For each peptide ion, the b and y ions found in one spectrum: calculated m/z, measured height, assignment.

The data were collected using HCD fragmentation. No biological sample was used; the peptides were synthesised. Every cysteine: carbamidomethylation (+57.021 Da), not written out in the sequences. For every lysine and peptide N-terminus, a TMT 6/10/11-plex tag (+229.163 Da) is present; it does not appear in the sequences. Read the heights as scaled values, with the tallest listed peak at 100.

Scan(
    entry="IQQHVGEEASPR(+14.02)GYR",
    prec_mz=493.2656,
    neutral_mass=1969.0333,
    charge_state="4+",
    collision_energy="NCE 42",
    data=[
    (471.313, 100.0, "b2"),
    (599.371, 98.0, "b3"),
    (568.278, 68.0, "y10^2"),
    (343.254, 57.0, "b1"),
    (617.812, 34.0, "y11^2"),
    (175.119, 32.0, "y1"),
    (368.719, 22.0, "b4^2"),
    (410.725, 22.0, "y7^2"),
    (475.246, 22.0, "y8^2"),
    (395.204, 18.0, "y3"),
    (331.690, 11.0, "y5^2"),
    (736.430, 11.0, "b4"),
    (511.285, 6.0, "b7^2"),
    (338.182, 4.0, "y2"),
    (418.253, 4.0, "b5^2"),
    (539.767, 4.0, "y9^2"),
    (375.206, 3.0, "y6^2")
]
)

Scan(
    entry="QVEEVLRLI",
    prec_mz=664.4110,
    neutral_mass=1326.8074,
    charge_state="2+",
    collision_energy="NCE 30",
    data=[
    (542.322, 100.0, "b7^2"),
    (358.229, 39.0, "b1"),
    (814.451, 37.0, "b5"),
    (598.864, 34.0, "b8^2"),
    (715.382, 27.0, "b4"),
    (613.440, 26.0, "y5"),
    (970.593, 25.0, "y8"),
    (586.340, 24.0, "b3"),
    (871.525, 20.0, "y7"),
    (457.297, 17.0, "b2"),
    (742.482, 15.0, "y6"),
    (927.535, 15.0, "b6"),
    (245.186, 12.0, "y2")
]
)

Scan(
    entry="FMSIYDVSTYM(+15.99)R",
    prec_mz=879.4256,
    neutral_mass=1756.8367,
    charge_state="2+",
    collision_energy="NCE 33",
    data=[
    (986.485, 100.0, "b6"),
    (377.239, 63.1, "b1"),
    (508.279, 37.9, "b2"),
    (595.311, 34.7, "b3"),
    (175.119, 33.7, "y1"),
    (772.366, 18.9, "y6"),
    (871.459, 17.9, "b5"),
    (1085.554, 17.9, "b7"),
    (1172.586, 8.4, "b8"),
    (1050.456, 4.2, "y8"),
    (1273.634, 4.2, "b9"),
    (1250.572, 3.2, "y10"),
    (1381.613, 3.2, "y11"),
    (673.297, 2.1, "y5"),
    (887.393, 2.1, "y7"),
    (1163.540, 2.1, "y9"),
    (485.218, 1.1, "y3"),
    (586.265, 1.1, "y4"),
    (1436.697, 1.1, "b10")
]
)

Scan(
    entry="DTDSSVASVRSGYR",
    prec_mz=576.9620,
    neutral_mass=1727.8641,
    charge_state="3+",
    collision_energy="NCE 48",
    data=[
    (561.272, 100.0, "b3"),
    (175.119, 96.0, "y1"),
    (735.336, 46.0, "b5"),
    (345.197, 39.0, "b1"),
    (482.236, 39.0, "y4"),
    (648.304, 38.0, "b4"),
    (446.245, 28.0, "b2"),
    (395.204, 18.0, "y3"),
    (584.807, 16.0, "y11^2"),
    (834.404, 8.0, "b6"),
    (338.182, 7.0, "y2"),
    (369.206, 6.0, "y6^2"),
    (412.722, 4.0, "y7^2"),
    (541.291, 4.0, "y10^2"),
    (319.672, 3.0, "y5^2"),
    (448.241, 3.0, "y8^2"),
    (692.844, 3.0, "y13^2"),
    (905.441, 3.0, "b7"),
    (497.775, 2.0, "y9^2"),
    (642.321, 2.0, "y12^2"),
    (895.474, 2.0, "y8"),
    (992.473, 2.0, "b8"),
    (624.325, 1.0, "b10^2"),
    (638.337, 1.0, "y5")
]
)

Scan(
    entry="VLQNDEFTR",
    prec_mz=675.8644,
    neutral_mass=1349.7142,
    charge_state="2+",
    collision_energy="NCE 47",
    data=[
    (175.119, 100.0, "y1"),
    (329.239, 87.0, "b1"),
    (442.323, 41.0, "b2"),
    (552.278, 31.0, "y4"),
    (799.451, 20.0, "b5"),
    (423.235, 19.0, "y3"),
    (570.381, 17.0, "b3"),
    (276.167, 16.0, "y2"),
    (684.424, 5.0, "b4"),
    (928.494, 5.0, "b6"),
    (1022.490, 3.0, "y8"),
    (667.305, 2.0, "y5"),
    (781.348, 2.0, "y6"),
    (909.406, 2.0, "y7")
]
)

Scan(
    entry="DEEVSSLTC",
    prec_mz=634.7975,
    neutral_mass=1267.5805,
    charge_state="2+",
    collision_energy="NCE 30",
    data=[
    (179.048, 100.0, "y1"),
    (280.096, 87.0, "y2"),
    (876.415, 36.0, "b6"),
    (789.383, 29.0, "b5"),
    (603.282, 25.0, "b3"),
    (702.351, 24.0, "b4"),
    (989.499, 21.0, "b7"),
    (345.197, 20.0, "b1"),
    (1090.547, 14.0, "b8"),
    (474.240, 5.0, "b2"),
    (393.180, 3.0, "y3"),
    (480.212, 1.0, "y4")
]
)

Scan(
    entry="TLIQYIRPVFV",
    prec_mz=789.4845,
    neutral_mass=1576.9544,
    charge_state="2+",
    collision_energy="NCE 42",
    data=[
    (685.445, 100.0, "b4"),
    (444.302, 84.0, "b2"),
    (331.218, 81.0, "b1"),
    (557.386, 70.0, "b3"),
    (848.508, 51.0, "b5"),
    (265.155, 24.0, "y2"),
    (559.350, 20.0, "b7^2"),
    (1134.667, 20.0, "y9"),
    (1247.751, 20.0, "y10"),
    (461.276, 19.0, "y4"),
    (1021.583, 18.0, "y8"),
    (893.524, 14.0, "y7"),
    (961.592, 14.0, "b6"),
    (730.461, 13.0, "y6"),
    (617.377, 10.0, "y5"),
    (447.266, 8.0, "y7^2"),
    (730.945, 7.0, "b10^2")
]
)

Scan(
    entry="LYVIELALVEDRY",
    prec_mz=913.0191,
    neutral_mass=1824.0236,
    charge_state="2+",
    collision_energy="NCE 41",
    data=[
    (338.182, 100.0, "y2"),
    (343.254, 96.0, "b1"),
    (506.318, 96.0, "b2"),
    (605.386, 66.0, "b3"),
    (847.513, 65.0, "b5"),
    (453.209, 30.0, "y3"),
    (718.470, 30.0, "b4"),
    (1031.634, 21.0, "b7"),
    (960.597, 18.0, "b6"),
    (978.525, 17.0, "y8"),
    (1319.721, 11.0, "y11"),
    (1107.568, 10.0, "y9"),
    (1220.652, 8.0, "y10"),
    (865.441, 7.0, "y7")
]
)